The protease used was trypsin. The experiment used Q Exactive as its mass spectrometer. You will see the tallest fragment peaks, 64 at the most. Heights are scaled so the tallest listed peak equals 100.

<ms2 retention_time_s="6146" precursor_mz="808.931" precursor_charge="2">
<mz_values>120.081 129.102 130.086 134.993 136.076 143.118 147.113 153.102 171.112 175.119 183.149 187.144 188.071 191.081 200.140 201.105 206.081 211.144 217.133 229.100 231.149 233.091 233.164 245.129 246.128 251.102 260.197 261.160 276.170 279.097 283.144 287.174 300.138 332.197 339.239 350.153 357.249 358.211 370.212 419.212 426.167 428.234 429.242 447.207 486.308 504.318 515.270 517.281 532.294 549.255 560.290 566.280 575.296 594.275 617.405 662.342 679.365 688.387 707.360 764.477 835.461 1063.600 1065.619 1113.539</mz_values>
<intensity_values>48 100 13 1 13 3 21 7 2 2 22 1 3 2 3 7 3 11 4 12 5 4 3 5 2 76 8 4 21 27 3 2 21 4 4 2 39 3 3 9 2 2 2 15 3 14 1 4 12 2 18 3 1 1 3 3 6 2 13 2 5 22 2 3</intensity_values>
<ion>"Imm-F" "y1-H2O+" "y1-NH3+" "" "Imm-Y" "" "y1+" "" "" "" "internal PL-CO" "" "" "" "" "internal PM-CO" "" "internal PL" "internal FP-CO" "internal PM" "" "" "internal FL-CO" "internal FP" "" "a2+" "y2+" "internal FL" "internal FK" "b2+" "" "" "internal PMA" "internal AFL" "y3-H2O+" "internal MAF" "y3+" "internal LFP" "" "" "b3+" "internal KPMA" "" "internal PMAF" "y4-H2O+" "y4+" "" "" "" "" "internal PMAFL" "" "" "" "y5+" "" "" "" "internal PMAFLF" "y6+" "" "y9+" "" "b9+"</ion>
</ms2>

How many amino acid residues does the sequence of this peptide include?
13 residues in total.

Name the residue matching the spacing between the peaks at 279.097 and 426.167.
Observed difference: 147.070. Matching residue: phenylalanine (F). Residue mass: 147.068.

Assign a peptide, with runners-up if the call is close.
DYFKPMAFLFPLK - firm

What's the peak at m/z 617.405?
mz=617.405; ion=y5+; description=the last 5 residues (LFPLK), charge 1+

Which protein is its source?
ATP synthase subunit a (atpB, A0A0B6AMU9), residues 143 to 155.